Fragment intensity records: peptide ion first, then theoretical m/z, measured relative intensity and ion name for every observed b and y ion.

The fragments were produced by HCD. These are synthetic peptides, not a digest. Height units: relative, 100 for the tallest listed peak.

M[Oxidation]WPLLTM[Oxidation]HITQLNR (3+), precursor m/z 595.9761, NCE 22
175.119,2 <y1>
334.122,19 <b2>
514.769,1 <y8++>
521.746,1 <b8++>
544.259,2 <b4>
565.293,5 <y9++>
578.288,3 <b9++>
621.835,2 <y10++>
631.352,5 <y5>
678.377,5 <y11++>
726.903,100 <y12++>
744.436,1 <y6>
819.943,3 <y13++>

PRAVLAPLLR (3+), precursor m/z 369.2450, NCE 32
175.119,47 <y1>
212.637,5 <b4++>
249.674,34 <y4++>
254.161,12 <b2>
288.203,27 <y2>
325.198,16 <b3>
401.287,48 <y3>
424.267,62 <b4>
498.340,100 <y4>
537.351,51 <b5>
569.377,11 <y5>
608.388,24 <b6>

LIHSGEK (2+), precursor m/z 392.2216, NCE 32
147.113,46 <y1>
279.138,81 <y5++>
333.177,16 <y3>
335.680,15 <y6++>
420.209,85 <y4>
557.268,100 <y5>
670.352,32 <y6>

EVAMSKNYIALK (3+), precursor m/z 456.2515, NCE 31
147.113,99 <y1>
229.118,17 <b2>
260.197,52 <y2>
331.234,98 <y3>
425.263,27 <y7++>
444.318,45 <y4>
468.779,100 <y8++>
534.299,72 <y9++>
569.818,97 <y10++>
607.381,30 <y5>
619.352,13 <y11++>
721.424,84 <y6>
849.519,18 <y7>
936.551,54 <y8>

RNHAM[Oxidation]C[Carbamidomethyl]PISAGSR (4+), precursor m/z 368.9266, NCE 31
175.119,17 <y1>
195.608,1 <y4++>
204.609,4 <b3++>
209.432,1 <b5+++>
240.127,21 <b4++>
262.151,4 <y2>
271.151,3 <b2>
313.645,47 <b5++>
319.172,33 <y3>
390.210,27 <y4>
393.660,67 <b6++>
408.210,14 <b3>
442.187,3 <b7++>
477.242,100 <y5>
479.247,14 <b4>
590.326,1 <y6>
626.283,15 <b5>
786.313,7 <b6>